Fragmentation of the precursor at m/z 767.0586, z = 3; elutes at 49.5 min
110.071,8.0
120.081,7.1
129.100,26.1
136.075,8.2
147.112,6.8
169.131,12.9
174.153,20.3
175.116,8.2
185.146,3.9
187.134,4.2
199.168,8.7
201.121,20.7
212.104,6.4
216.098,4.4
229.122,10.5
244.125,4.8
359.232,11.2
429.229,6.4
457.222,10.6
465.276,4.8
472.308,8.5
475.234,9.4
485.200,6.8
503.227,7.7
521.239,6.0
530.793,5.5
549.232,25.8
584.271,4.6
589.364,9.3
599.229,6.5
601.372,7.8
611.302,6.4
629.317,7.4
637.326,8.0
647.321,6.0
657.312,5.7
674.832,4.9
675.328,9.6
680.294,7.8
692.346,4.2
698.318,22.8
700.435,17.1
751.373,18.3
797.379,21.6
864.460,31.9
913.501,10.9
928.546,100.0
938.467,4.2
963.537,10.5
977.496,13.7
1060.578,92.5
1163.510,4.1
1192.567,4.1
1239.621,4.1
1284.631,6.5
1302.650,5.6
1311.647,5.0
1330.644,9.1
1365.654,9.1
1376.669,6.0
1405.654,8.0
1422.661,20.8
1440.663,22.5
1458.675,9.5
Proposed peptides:
* NPNSADVVLNSQPVLNYDALR	90%
Mods: none; Mass error: -2.8 ppm; Matched intensity: 33%; Bonds covered: 9 of 20; Cleavage: one end was not made by the enzyme; Order not shown by the fragments: N1-P2, N3-V7, L9-Q12, Y17-L20
What each peak is: {"y9+": 1060.58, "y7+": 864.46, "b7+": 698.32, "b8+": 797.38, "y6+": 751.37, "y4-NH3++": 229.12, "y8+": 963.54, "immonium Y": 136.08, "y1+": 175.12, "y5+": 637.33, "b7-H2O+": 680.29, "internal PNSAD": 485.20, "b2+": 212.10, "y9++": 530.79, "internal PNSADV": 584.27, "b12+": 1239.62}

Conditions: Protein digestion was performed with trypsin.